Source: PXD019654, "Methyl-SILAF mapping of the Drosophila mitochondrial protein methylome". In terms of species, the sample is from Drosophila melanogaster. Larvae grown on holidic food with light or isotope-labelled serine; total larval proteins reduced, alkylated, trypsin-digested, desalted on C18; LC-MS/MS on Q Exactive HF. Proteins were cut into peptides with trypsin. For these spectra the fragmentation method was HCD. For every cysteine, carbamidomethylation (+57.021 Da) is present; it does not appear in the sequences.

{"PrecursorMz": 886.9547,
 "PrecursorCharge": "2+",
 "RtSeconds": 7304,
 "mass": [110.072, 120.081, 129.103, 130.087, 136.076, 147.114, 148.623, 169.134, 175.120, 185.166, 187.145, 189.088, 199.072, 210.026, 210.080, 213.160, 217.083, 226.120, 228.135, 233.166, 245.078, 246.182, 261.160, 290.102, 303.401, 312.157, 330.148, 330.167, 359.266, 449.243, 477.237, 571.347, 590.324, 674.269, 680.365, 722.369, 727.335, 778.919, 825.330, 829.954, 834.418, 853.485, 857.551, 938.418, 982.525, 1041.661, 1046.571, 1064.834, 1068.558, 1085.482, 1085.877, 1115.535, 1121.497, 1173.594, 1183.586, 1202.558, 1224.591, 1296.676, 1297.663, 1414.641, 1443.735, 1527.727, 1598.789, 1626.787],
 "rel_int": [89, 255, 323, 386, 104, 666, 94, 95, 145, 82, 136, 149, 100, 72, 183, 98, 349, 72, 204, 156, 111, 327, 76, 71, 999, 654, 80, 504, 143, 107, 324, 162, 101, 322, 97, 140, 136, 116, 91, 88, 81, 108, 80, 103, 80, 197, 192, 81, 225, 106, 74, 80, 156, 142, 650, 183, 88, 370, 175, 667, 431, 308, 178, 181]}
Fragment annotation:
ion	m/z
y(1)	147.11
y(2)	246.18
y(3)	359.27
y(5)	571.35
y(10)	1046.57
y(11)	1183.59
y(12)	1296.68
y(13)	1443.74
y(13)^2+	722.37
y(14)^2+	778.92
b(2)	217.08
b(3)	330.17
b(4)	477.24
b(5)	590.32
b(6)	727.34
b(10)	1115.54
b(11)	1202.56
b(13)	1414.64
b(14)	1527.73
b(15)	1626.79
y(1)-H2O	129.10
y(1)-NH3	130.09
b(2)-H2O	199.07
b(3)-H2O	312.16
a(2)	189.09
a(4)	449.24
LV-CO internal	185.17
LV internal	213.16
IF-CO internal	233.17
IF internal	261.16
imm. F	120.08
Proposed peptide: DTIFIDSSTISPDLVK and a sodium ion in place of a proton (+21.982 Da), position not fixed by the fragments
Confidence: 0.90
Protein: 3-hydroxyisobutyrate dehydrogenase, mitochondrial (Hibadh, Q9V8M5)
Residues: 113-128
Neutral mass: 1771.895 Da